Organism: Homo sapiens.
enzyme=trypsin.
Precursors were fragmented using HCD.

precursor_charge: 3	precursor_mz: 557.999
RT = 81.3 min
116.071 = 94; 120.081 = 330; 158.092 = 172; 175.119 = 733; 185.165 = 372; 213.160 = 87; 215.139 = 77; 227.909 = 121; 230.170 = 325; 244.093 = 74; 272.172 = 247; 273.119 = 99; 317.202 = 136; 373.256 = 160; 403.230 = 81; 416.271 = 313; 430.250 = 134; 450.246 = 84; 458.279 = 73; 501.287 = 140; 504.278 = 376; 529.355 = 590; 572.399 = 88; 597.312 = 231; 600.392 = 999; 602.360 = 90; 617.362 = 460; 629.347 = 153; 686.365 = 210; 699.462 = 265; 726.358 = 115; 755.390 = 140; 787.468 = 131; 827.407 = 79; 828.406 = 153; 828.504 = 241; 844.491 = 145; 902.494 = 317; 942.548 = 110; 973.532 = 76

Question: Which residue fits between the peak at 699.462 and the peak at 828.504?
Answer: The observed gap, 129.042, agrees with the residue mass of glutamate (E), 129.043.

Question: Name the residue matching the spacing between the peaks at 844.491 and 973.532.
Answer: The interval measures 129.041 and matches glutamate (E), residue mass 129.043.

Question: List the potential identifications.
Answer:
  (+229.16)-SVLAVENLLTLDR (0.99)

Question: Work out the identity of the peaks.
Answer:
y1-NH3+	158.092
y1+	175.119
int(VL-CO)	185.165
int(VL)	213.160
int(LT)	215.139
intact tag	230.170
int(EN)	244.093
y2-NH3+	273.119
b1+	317.202
y3+	403.230
b2+	416.271
y4+	504.278
b3+	529.355
a4+	572.399
b4+	600.392
y5+	617.362
b5+	699.462
b6+	828.504
y7+	844.491
b7+	942.548
y8+	973.532

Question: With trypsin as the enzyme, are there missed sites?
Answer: The peptide contains none.

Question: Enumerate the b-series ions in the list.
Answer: b1, b2, b3, b4, b5, b6 and b7.

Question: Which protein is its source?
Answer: Kinesin-like protein KIF13B (KIF13B, Q9NQT8), residues 1346 to 1358.